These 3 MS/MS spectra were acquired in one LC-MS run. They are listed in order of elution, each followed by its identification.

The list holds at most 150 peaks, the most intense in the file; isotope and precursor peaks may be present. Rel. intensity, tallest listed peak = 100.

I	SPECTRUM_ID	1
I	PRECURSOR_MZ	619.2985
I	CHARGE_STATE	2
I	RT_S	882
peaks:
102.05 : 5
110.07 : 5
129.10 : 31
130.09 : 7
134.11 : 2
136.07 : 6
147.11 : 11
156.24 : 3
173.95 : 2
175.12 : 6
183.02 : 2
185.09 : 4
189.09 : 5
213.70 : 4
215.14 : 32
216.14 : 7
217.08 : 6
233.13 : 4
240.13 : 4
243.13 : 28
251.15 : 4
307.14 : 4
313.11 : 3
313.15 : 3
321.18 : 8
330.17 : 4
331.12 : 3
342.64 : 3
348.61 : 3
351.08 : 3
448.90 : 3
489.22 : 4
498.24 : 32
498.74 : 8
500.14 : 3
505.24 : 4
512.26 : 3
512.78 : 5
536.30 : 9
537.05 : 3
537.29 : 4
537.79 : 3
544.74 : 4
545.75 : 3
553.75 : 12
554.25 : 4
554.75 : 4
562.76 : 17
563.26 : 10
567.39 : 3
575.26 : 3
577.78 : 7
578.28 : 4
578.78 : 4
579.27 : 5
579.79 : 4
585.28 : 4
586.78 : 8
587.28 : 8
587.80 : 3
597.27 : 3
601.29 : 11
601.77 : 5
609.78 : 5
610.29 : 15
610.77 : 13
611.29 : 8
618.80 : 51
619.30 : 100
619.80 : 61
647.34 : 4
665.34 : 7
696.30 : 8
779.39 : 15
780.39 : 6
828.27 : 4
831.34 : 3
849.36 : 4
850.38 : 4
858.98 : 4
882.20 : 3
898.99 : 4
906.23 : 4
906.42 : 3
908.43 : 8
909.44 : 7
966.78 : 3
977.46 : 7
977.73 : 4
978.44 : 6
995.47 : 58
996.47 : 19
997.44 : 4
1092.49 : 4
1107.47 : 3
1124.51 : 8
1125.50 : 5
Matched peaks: 619.30 -> precursor^2+ | 619.80 -> precursor^2+ 13C | 995.47 -> y(9) | 498.24 -> y(9)^2+ | 215.14 -> a(2) | 129.10 -> y(1)-H2O | 243.13 -> b(2) | 996.47 -> y(9) 13C | 562.76 -> y(10)^2+ | 610.29 -> precursor-H2O^2+ | 779.39 -> y(7) | 553.75 -> y(10)-H2O^2+ | 147.11 -> y(1) | 563.26 -> y(10)^2+ 13C | 536.30 -> y(5) | 1124.51 -> y(10) | 498.74 -> y(9)^2+ 13C | 321.18 -> y(3) | 908.43 -> y(8) | 216.14 -> y(2)-H2O | 665.34 -> y(6) | 130.09 -> y(1)-NH3 | 977.46 -> y(9)-H2O | 978.44 -> y(9)-NH3 | 217.08 -> internal-ES | 780.39 -> y(7) 13C | 189.09 -> internal-ES-CO | 102.05 -> immonium E | 1125.50 -> y(10) 13C | 489.22 -> y(9)-H2O^2+ | 554.25 -> y(10)-H2O^2+ 13C | 330.17 -> b(3) | 647.34 -> y(6)-H2O | 1107.47 -> y(10)-NH3 | 313.11 -> internal-SEN-H2O | 331.12 -> internal-SEN
Proposed peptide: LESENESKSSK
How sure: almost certain, 99%
Molecular formula: C49H84N14O23; Mass error: -0.7 ppm; Backbone bonds with an ion: 8 of 10

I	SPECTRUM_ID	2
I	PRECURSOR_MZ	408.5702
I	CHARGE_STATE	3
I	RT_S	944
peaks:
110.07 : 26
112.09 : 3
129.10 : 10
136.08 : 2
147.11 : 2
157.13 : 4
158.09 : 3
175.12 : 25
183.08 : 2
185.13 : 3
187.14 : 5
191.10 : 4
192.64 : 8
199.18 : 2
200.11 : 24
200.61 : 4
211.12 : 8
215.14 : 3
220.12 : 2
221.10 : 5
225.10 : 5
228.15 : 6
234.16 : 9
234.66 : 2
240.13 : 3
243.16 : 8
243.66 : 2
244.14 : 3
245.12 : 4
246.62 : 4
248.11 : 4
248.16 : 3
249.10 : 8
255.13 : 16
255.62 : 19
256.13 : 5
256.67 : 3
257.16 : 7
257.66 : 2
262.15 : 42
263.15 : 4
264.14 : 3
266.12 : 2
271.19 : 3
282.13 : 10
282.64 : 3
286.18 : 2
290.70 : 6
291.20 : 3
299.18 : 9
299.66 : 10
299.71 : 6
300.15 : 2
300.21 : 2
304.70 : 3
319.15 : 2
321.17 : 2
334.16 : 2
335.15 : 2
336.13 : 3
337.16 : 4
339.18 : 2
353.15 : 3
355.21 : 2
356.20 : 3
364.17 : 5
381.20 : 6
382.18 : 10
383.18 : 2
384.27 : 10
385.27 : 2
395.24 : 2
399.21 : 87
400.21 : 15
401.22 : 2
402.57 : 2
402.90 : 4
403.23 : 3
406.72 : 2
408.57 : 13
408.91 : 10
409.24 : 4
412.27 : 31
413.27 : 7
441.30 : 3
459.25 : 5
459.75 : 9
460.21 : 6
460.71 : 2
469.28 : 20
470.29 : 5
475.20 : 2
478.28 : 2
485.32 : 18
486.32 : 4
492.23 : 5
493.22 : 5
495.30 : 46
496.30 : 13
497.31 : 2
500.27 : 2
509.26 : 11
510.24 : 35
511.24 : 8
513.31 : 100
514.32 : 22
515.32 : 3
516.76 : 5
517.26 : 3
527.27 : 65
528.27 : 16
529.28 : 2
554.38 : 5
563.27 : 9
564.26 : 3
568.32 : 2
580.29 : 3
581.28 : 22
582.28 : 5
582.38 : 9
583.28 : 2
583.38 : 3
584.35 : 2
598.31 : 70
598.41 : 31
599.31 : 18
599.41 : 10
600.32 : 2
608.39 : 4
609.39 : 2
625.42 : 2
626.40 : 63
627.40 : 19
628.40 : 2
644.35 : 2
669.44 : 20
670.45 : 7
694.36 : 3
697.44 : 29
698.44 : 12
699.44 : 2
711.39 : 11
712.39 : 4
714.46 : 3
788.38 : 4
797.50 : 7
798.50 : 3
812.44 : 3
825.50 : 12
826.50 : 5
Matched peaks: 513.31 -> b(5) | 399.21 -> y(3) | 598.31 -> y(5) | 527.27 -> y(4) | 626.40 -> b(6) | 495.30 -> b(5)-H2O | 262.15 -> y(2) | 510.24 -> y(4)-NH3 | 412.27 -> b(4) | 598.41 -> a(6) | 697.44 -> b(7) | 110.07 -> immonium H | 175.12 -> y(1) | 200.11 -> y(3)^2+ | 581.28 -> y(5)-NH3 | 514.32 -> b(5) 13C | 669.44 -> a(7) | 255.62 -> y(4)-NH3^2+ | 627.40 -> b(6) 13C | 599.31 -> y(5) 13C | 485.32 -> a(5) | 255.13 -> y(4)-H2O^2+ | 528.27 -> y(4) 13C | 400.21 -> y(3) 13C | 408.57 -> precursor^3+ | 496.30 -> b(5)-H2O 13C | 698.44 -> b(7) 13C | 825.50 -> b(8) | 509.26 -> y(4)-H2O | 711.39 -> y(6) | 299.66 -> y(5)^2+ | 384.27 -> a(4) | 599.41 -> a(6) 13C | 382.18 -> y(3)-NH3 | 408.91 -> precursor^3+ 13C | 299.18 -> b(3) | 511.24 -> y(4)-NH3 13C | 211.12 -> b(2)-NH3 | 797.50 -> a(8) | 670.45 -> a(7) 13C | 257.16 -> b(5)^2+ | 413.27 -> b(4) 13C | 228.15 -> b(2) | 381.20 -> y(3)-H2O | 826.50 -> b(8) 13C | 582.28 -> y(5)-NH3 13C | 225.10 -> internal-HS | 256.13 -> y(4)-NH3^2+ 13C | 187.14 -> internal-LT-CO | 263.15 -> y(2) 13C | 157.13 -> internal-AL-CO | 200.61 -> y(3)^2+ 13C | 608.39 -> b(6)-H2O | 245.12 -> y(2)-NH3 | 712.39 -> y(6) 13C | 337.16 -> internal-AQH | 191.10 -> y(3)-H2O^2+ | 486.32 -> a(5) 13C | 402.90 -> precursor-NH3^3+ | 409.24 -> precursor^3+ 13C2 | 304.70 -> b(6)-H2O^2+ | 694.36 -> y(6)-NH3 | 158.09 -> y(1)-NH3 | 353.15 -> internal-QHS | 248.16 -> b(5)-H2O^2+ | 112.09 -> immonium R-NH3 | 264.14 -> y(4)^2+ | 215.14 -> internal-LT | 185.13 -> internal-AL | 271.19 -> a(3) | 798.50 -> a(8) 13C | 580.29 -> y(5)-H2O | 812.44 -> y(7) | 356.20 -> y(6)^2+ | 515.32 -> b(5) 13C2 | 244.14 -> y(2)-H2O | 257.66 -> b(5)^2+ 13C | 266.12 -> internal-QH | 628.40 -> b(6) 13C2 | 497.31 -> b(5)-H2O 13C2 | 335.15 -> internal-QHS-H2O | 395.24 -> b(4)-NH3 | 609.39 -> b(6)-H2O 13C | 383.18 -> y(3)-NH3 13C | 385.27 -> a(4) 13C | 401.22 -> y(3) 13C2 | 568.32 -> y(10)-NH3^2+ | 699.44 -> b(7) 13C2 | 402.57 -> precursor-H2O^3+ | 406.72 -> y(7)^2+ | 286.18 -> internal-ALT | 583.28 -> y(5)-NH3 13C2
Proposed peptide: ARALTLAQHSR
How sure: almost certain, 99%
Molecular formula: C51H90N20O15; Mass error: -0.6 ppm; Backbone bonds with an ion: 9 of 10

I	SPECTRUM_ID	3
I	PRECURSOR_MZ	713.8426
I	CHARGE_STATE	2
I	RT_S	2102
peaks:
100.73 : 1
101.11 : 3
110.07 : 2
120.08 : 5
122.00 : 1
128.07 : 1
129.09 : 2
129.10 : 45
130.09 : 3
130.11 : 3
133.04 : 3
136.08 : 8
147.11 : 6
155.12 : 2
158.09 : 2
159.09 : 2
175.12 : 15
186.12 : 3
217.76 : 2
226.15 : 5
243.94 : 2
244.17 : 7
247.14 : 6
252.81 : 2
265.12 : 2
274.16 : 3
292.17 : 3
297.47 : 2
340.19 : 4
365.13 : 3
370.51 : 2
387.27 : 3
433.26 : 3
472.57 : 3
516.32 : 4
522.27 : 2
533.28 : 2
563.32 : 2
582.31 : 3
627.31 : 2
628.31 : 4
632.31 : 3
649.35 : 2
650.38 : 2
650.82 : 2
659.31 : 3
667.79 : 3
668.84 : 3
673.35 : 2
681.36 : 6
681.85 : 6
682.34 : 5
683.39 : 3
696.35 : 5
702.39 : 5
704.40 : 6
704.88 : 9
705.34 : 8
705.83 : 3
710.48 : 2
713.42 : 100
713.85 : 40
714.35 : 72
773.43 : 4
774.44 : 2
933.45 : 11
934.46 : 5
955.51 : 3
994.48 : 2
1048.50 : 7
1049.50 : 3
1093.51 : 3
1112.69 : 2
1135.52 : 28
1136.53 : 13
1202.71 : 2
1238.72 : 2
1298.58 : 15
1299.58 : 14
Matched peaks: 713.85 -> precursor^2+ | 1135.52 -> y(9) | 175.12 -> y(1) | 1298.58 -> y(10) | 1299.58 -> y(10) 13C | 1136.53 -> y(9) 13C | 933.45 -> y(7) | 705.34 -> precursor-NH3^2+ | 136.08 -> immonium Y | 1048.50 -> y(8) | 702.39 -> y(5) | 934.46 -> y(7) 13C | 516.32 -> y(4) | 773.43 -> y(6) | 133.04 -> immonium C(cam) | 1049.50 -> y(8) 13C | 705.83 -> precursor-NH3^2+ 13C | 292.17 -> b(2) | 274.16 -> b(2)-H2O | 101.11 -> a(1) | 387.27 -> y(3) | 158.09 -> y(1)-NH3 | 774.44 -> y(6) 13C | 159.09 -> immonium W
Proposed peptide: KYSDC[Carbamidomethyl]AWEIVR
How sure: almost certain, 99%
Molecular formula: C63H95N17O19S; Mass error: -0.3 ppm; Backbone bonds with an ion: 9 of 10

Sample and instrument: Recorded for this sample: run type: standard. Dissociation method: HCD. The peptides are synthetic standards.